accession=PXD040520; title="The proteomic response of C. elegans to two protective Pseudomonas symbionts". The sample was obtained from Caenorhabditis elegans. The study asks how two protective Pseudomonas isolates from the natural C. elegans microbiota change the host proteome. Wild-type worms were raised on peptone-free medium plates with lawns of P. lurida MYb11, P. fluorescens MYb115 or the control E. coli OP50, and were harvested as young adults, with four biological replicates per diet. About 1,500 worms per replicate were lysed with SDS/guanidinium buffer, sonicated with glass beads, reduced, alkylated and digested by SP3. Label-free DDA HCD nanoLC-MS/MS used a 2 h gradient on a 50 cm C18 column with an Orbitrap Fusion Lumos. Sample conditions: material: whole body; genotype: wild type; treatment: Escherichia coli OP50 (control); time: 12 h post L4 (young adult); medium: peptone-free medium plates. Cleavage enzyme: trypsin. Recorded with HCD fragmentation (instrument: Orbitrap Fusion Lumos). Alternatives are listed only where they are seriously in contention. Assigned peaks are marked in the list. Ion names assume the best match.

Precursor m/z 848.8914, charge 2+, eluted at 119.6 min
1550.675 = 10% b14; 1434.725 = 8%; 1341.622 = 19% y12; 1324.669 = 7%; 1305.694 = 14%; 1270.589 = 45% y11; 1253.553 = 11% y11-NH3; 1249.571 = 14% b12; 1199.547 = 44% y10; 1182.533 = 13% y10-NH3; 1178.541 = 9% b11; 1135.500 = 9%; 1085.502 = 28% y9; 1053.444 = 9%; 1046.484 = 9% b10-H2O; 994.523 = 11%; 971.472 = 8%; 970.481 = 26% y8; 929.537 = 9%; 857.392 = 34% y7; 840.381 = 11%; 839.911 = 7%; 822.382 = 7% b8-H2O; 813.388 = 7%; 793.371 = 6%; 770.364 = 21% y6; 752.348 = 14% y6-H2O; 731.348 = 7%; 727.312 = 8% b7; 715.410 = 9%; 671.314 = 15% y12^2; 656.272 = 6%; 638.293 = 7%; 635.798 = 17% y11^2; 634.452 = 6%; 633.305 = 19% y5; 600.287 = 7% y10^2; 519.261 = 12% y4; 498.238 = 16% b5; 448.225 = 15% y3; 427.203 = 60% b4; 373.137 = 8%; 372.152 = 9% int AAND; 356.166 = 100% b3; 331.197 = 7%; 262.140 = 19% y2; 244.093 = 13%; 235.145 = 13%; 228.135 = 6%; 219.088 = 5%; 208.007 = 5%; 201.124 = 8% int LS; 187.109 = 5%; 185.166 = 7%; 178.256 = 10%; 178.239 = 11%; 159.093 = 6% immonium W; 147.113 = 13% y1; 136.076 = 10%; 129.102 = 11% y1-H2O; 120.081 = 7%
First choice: C(pyrocam)VLAANDLSHNAWDK
Probability correct: 0.70
Close rivals: none found
Measured neutral mass: 1695.768 Da